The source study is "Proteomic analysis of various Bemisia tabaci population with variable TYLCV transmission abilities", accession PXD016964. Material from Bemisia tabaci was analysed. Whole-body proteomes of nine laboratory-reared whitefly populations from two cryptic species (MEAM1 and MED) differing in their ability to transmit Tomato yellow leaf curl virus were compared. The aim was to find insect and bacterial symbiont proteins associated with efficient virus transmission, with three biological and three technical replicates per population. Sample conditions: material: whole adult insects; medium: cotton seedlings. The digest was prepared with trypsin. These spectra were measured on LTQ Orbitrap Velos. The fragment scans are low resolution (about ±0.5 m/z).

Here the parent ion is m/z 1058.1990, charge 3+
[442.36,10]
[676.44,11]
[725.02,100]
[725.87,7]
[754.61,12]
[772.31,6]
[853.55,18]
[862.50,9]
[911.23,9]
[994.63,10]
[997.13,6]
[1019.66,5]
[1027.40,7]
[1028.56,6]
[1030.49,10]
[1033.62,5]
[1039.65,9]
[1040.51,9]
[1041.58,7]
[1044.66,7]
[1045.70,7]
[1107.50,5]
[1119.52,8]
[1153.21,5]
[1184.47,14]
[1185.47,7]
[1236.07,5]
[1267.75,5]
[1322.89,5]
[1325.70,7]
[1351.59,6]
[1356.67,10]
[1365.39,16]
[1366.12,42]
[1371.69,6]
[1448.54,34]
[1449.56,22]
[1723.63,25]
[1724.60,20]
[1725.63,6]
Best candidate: NMLAWRPWEPLLSEPPPNQWTWPPTK via the M+1 peak, probability 85% or something else, probability 15%
PTMs: none; Bonds covered: 7 of 25; Protein's organism: Bemisia tabaci; Measured neutral mass: 3171.575 Da (M+1 peak)
Identified fragments: 442.36 (y4), 676.44 (y11^2+), 725.02 (y12^2+), 754.61 (b12^2+), 772.31 (b6), 853.55 (b14-18^2+), 862.50 (b14^2+), 911.23 (b15^2+), 994.63 (y17^2+), 1027.40 (a8), 1184.47 (b9), 1185.47 (b9 iso1), 1351.59 (y11), 1356.67 (b22-18^2+), 1366.12 (b22^2+), 1371.69 (y22^2+), 1448.54 (y12), 1449.56 (y12 iso1), 1723.63 (b14), 1724.60 (b14 iso1)